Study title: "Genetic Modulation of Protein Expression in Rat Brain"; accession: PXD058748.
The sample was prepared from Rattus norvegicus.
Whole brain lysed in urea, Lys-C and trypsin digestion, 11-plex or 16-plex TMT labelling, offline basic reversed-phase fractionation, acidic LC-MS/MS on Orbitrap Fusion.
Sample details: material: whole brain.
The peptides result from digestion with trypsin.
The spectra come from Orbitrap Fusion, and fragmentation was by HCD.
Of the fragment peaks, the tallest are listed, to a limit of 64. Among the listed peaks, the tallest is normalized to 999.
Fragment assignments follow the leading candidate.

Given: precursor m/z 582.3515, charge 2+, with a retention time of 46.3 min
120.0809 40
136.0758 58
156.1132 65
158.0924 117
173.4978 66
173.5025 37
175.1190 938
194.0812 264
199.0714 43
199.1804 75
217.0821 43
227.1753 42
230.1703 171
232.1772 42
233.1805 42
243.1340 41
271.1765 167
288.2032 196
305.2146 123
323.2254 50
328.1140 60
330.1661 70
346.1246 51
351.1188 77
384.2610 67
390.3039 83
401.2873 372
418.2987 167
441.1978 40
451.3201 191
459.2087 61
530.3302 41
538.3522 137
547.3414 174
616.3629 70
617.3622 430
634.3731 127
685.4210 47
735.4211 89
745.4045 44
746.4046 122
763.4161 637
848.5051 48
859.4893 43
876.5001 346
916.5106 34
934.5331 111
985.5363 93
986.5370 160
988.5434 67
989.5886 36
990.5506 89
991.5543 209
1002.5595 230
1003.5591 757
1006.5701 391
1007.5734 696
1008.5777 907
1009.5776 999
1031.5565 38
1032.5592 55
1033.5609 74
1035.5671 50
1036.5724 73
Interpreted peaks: y1 at 175.1190; y2 at 288.2032; y3 at 401.2873; y4 at 530.3302; y5 at 617.3622; y6 at 746.4046; b1 at 418.2987; b2 at 547.3414; b3 at 634.3731; b4 at 763.4161; b5 at 876.5001; b6 at 989.5886; y1-NH3 at 158.0924; y2-NH3 at 271.1765; y3-NH3 at 384.2610; b3-H2O at 616.3629; b4-H2O at 745.4045; a1 at 390.3039; a4 at 735.4211; a5 at 848.5051; int. ESE-H2O at 328.1140; int. SEL at 330.1661; int. ESE at 346.1246; int. ESEL at 459.2087; cleaved tag at 305.2146
Leading candidate: [+304.2071]-LESELLR - 75% / [+304.2071]-LESELIR - 20%
These differ only by I and L, which have the same mass.
Neutral mass: 1162.688 Da